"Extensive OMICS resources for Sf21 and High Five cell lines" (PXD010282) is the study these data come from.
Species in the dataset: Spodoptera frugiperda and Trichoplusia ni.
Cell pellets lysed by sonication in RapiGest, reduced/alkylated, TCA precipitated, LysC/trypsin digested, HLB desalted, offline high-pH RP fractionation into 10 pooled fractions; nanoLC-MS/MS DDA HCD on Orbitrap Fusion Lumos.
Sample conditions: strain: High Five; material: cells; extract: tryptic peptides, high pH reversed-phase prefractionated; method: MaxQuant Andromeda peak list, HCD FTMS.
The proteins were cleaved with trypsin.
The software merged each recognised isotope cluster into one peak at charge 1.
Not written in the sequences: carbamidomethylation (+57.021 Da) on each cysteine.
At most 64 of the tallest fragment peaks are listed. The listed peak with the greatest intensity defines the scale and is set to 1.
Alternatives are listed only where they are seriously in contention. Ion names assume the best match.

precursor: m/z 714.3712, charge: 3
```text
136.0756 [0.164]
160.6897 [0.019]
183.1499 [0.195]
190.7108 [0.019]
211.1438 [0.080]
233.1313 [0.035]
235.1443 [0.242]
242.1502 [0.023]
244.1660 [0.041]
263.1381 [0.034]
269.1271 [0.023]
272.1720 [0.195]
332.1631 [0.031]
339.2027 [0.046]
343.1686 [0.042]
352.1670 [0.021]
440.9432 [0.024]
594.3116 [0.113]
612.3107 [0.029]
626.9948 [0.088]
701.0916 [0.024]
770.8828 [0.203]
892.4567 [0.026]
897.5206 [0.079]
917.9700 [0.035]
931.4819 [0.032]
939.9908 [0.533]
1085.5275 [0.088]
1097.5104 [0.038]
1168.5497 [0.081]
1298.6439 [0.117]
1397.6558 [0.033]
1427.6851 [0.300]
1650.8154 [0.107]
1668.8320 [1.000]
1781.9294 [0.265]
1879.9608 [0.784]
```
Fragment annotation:
  272.17 y2 +PR
  612.31 y5 +PNE
  1085.53 y10
  1298.64 y12 +GR
  1427.69 y13 +E
  770.88 y14²⁺ +L
  1668.83 y15 +Q
  1781.93 y16 +I
  939.99 y17²⁺ +P
  626.99 y17³⁺
  263.14 b2 +YV
  1650.82 y15-H2O
  931.48 y17-NH3²⁺
  235.14 a2
  183.15 internal PI-CO
  211.14 internal PI
  242.15 internal IQ
  339.20 internal PIQ
  136.08 Y immonium
Sequence: YVPIQLEGRPSTSTPNEPR
Chance of being right: 99%
Close rivals: none in contention
PTMs: none
Formula: C93H149N27O31
Calculated monoisotopic mass: 2140.0913 Da
Mass error: +0.2 ppm
Share of listed intensity explained: 72%
Bond coverage: 9 of 18
Source protein: Sentrin-specific protease 1-like (LOC113493062, A0A7E5VED1)
Taxon: Trichoplusia ni
Stretches of unproven order: Y1-V2, G8-R9, P10-T14, P15-E17, P18-R19